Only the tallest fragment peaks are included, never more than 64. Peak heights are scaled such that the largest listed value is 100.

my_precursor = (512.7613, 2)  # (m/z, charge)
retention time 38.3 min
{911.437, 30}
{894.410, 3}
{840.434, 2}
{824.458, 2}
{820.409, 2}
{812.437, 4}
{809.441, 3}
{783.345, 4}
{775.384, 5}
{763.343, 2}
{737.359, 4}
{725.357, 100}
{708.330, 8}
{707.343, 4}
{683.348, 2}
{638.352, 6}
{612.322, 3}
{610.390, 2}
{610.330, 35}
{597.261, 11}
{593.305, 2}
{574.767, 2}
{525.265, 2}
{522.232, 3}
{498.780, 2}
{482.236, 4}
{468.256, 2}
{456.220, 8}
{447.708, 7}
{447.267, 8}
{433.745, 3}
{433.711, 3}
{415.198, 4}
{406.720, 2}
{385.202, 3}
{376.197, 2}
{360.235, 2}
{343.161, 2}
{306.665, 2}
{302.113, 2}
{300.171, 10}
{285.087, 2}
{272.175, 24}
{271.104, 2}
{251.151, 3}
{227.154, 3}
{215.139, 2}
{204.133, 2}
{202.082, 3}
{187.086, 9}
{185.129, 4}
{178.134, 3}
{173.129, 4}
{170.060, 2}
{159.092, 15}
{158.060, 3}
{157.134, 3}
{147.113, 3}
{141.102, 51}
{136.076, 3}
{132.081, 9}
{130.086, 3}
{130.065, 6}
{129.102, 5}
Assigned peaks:
147.113	y1
204.133	y2
360.235	y3
447.267	y4
610.330	y5
725.357	y6
911.437	y7
456.220	y7²⁺
300.171	b2
415.198	b3
129.102	y1-H2O
130.086	y1-NH3
593.305	y5-NH3
707.343	y6-H2O
708.330	y6-NH3
894.410	y7-NH3
447.708	y7-NH3²⁺
272.175	a2
302.113	internal-WD
522.232	internal-DYSR
136.076	imm Y
159.092	imm W
Hits: {"LWDYSRGK": "high, 90%"}
Modified residues: none; Calculated monoisotopic mass: 1023.5138 Da; Cleavages seen: 7 of 7; From protein: WD repeat-containing protein 5 (LOC113494496, A0A7E5VKD8); Protein's organism: Trichoplusia ni; Measured neutral mass: 1023.508 Da; Order taken from the database: none

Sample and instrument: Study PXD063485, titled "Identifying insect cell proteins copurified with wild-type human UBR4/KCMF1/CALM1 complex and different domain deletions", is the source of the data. Origin (species): Trichoplusia ni. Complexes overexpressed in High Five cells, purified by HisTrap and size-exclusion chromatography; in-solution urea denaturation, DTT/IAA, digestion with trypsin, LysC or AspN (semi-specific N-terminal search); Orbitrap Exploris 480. The protease here was trypsin. Mass spectrometer: Orbitrap Exploris 480. Fragmentation method: HCD.